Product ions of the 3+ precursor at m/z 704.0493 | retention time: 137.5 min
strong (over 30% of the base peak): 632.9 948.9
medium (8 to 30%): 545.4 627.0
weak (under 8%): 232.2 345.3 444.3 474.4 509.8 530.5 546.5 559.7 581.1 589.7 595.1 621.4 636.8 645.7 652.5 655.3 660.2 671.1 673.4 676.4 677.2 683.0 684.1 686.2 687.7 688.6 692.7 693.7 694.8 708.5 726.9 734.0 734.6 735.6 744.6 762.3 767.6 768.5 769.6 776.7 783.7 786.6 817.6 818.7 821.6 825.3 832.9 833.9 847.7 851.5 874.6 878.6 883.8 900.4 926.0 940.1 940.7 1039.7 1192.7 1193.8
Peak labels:
345.3  y3
444.3  y4
545.4  y5
546.5  y5 iso1
632.9  y16 3+
684.1  y12 2+
708.5  y6
783.7  b13 2+
818.7  y14 2+
833.9  b14 2+
883.8  b15 2+
948.9  y16 2+
Plausible peptides:
* VDPYLRPLYDGLYTVLGR (confident, 99%)
Modified residues: none | Molecular formula: C99H152N24O27 | Calculated mass: 2109.1259 Da | Mass error: +0.1 ppm | Intensity explained: 56% | Backbone bonds with an ion: 7 of 17 | From protein: PhoH-like protein (phoH, A0A0H3KCZ9) | Taxon: Staphylococcus aureus | Order taken from the database: V1-D2, P3-Y4, L5-R6, P7-L12, L16-R18

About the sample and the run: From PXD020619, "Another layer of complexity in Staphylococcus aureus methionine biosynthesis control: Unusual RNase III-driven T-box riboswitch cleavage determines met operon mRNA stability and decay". Material from Staphylococcus aureus subsp. aureus str. Newman was analysed. The sample: strain: Newman; material: cells; medium: chemically defined medium without methionine; treatment: methionine addition after methionine deprivation; dose: 10 mM methionine; time: 60 min after methionine addition; method: Orbitrap Elite, label-free. Digestion protease: trypsin. Acquired with CID fragmentation. Fragments were measured at unit resolution, so match them within 0.5 m/z.